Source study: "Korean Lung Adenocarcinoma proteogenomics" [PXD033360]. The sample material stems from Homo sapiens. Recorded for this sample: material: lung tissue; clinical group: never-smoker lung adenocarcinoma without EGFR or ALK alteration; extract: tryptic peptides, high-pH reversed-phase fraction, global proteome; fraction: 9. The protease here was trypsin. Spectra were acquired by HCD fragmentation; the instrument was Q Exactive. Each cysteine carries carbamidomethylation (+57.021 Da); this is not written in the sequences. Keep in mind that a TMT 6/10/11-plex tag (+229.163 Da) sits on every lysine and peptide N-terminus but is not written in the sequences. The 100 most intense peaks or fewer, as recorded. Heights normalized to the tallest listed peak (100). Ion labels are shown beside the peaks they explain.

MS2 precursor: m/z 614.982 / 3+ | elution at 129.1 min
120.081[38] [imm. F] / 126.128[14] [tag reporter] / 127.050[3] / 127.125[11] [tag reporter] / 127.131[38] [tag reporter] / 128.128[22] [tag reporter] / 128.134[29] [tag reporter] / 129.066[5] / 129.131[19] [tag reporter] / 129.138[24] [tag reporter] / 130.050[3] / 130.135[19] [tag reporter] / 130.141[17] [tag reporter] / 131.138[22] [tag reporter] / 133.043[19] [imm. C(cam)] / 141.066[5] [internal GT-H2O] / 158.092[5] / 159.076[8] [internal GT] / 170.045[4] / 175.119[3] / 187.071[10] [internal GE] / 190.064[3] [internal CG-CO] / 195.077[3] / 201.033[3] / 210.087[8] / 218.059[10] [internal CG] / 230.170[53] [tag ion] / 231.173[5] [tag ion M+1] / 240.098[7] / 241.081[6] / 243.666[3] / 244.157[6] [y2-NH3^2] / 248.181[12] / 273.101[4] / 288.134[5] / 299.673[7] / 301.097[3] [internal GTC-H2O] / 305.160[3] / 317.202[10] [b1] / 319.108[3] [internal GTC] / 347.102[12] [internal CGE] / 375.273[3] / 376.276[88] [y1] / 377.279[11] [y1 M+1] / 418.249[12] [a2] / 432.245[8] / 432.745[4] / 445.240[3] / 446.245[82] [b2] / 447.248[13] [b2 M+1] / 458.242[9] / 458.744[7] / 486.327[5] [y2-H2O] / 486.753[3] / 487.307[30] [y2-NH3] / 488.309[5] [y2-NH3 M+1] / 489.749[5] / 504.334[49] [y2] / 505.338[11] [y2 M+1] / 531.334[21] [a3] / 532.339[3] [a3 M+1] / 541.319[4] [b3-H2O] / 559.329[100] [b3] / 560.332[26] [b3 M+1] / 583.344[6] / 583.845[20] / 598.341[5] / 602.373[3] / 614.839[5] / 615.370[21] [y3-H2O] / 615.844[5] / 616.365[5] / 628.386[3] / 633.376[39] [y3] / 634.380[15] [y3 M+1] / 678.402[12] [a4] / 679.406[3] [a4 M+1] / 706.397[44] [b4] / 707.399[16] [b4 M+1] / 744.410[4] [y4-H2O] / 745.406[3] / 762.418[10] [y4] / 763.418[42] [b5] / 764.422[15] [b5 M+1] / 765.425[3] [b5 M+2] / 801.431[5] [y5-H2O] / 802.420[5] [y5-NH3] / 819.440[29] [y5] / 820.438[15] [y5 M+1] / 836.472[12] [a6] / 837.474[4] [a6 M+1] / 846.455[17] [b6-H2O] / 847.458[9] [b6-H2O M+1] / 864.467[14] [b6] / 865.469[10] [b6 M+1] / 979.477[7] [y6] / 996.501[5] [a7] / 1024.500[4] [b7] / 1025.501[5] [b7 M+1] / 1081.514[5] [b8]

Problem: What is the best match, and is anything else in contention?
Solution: SEIFGTCGEEQK - very strong

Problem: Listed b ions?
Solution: b1, b2, b3, b4, b5, b6, b7 and b8.

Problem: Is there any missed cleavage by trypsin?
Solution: No site was missed.

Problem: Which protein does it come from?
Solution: Microtubule-actin cross-linking factor 1, isoforms 6/7 (MACF1, O94854), residues 1863 to 1874.

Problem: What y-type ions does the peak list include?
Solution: y1, y2, y3, y4, y5 and y6.